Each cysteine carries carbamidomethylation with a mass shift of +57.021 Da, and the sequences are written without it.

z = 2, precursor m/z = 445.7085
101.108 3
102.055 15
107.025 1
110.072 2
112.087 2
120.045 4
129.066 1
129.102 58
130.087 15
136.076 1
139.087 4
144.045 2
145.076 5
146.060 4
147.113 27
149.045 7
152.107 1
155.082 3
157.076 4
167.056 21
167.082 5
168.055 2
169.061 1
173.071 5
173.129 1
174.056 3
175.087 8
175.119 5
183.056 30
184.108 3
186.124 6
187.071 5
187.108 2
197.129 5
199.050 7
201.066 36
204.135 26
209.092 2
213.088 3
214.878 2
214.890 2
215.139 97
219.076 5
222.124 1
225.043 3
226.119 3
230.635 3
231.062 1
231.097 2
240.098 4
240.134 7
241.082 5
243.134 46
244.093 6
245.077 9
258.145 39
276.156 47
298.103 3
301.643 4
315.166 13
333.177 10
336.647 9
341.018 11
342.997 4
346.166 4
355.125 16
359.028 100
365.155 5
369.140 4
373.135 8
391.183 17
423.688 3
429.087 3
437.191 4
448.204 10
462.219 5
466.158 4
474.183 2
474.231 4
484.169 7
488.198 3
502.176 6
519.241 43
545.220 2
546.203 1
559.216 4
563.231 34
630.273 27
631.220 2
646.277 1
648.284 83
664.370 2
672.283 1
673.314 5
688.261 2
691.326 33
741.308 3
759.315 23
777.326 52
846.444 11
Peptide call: LEEGADEK
Certainty: 99%
Runners-up: none close
Modified residues: none | Chemical formula: C36H59N9O17 | Mass error: -0.5 ppm | Matched intensity: 52% | Backbone bonds with an ion: 7 of 7 | Protein's organism: Xenopus laevis | Measured neutral mass: 889.402 Da
Labelled peaks:
- imm. K, 101.108
- imm. E, 102.055
- internal GA, 129.066
- y1-H2O, 129.102
- y1-NH3, 130.087
- y1, 147.113
- internal EG-H2O, 169.061
- internal EG, 187.071
- a2, 215.139
- b2, 243.134
- internal GAD, 244.093
- internal DE, 245.077
- y2-H2O, 258.145
- y2, 276.156
- internal EGAD, 373.135
- y3, 391.183
- p-NH3 2+, 437.191
- y4, 462.219
- y5, 519.241
- y6-H2O, 630.273
- y6, 648.284
- y7-H2O, 759.315
- y7, 777.326

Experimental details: Derived from Xenopus laevis. Stage NF60 calvaria cleaned with collagenase/trypsin and dried, chondroitinase-treated, then extracted sequentially with 4 M guanidine (E1) and 0.5 M EDTA (E2). SP3 cleanup and trypsin digestion, reversed-phase nanoLC on UltiMate 3000 with Q Exactive HF-X, HCD. enzyme=trypsin. The mass spectrometer was Q Exactive HF-X. The software merged each recognised isotope cluster into one peak at charge 1.